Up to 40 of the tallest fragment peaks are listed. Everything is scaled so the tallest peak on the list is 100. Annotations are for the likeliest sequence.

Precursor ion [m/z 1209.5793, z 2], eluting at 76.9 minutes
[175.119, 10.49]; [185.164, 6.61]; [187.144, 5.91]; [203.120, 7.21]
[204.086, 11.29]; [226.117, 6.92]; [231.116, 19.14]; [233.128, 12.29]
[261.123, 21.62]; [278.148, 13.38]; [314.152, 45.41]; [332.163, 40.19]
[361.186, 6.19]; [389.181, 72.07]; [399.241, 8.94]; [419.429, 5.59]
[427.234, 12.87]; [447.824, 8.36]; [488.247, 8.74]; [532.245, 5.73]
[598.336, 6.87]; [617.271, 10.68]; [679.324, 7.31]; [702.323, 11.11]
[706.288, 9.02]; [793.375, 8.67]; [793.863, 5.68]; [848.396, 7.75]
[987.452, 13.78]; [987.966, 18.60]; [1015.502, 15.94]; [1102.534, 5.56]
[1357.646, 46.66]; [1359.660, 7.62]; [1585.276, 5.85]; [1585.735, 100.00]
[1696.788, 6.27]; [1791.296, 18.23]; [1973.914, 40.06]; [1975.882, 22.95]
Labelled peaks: y1 (175.119), a2 (203.120), int(QP) (226.117), b2 (231.116), int(PY-CO) (233.128), int(PY) (261.123), b3-H2O (314.152), b3 (332.163), int(PYQ) (389.181), b4-H2O (427.234), y5 (532.245), int(PYQPM) (617.271), y14^2 (679.324), y7 (706.288), y16^2 (793.375), y17-H2O^2 (848.396), y19^2 (987.452), y10 (1015.502), y11 (1102.534), y14 (1357.646), y16 (1585.735), y17-NH3 (1696.788), y19 (1973.914)
Suggested sequence: VMTIPYQPMPASSPVICAGGQDR
Confidence: highly likely, 90%
Molecular formula: C104H168N28O32S3
Calculated mass: 2417.1542 Da
Explained intensity: 75%
Cleavages seen: 10 of 22
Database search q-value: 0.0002
Taxon: Homo sapiens
Order taken from the database: V1-M2, P5-Q7, P8-M9, P10-S12, P14-I16, C17-A18, G19-D22

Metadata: The origin of the sample is Homo sapiens. Experimental condition: strain: HEK293; material: cell lysate; extract: GFP-Trap affinity pull-down. Protease used: trypsin. These are HCD spectra acquired on Q Exactive HF-X.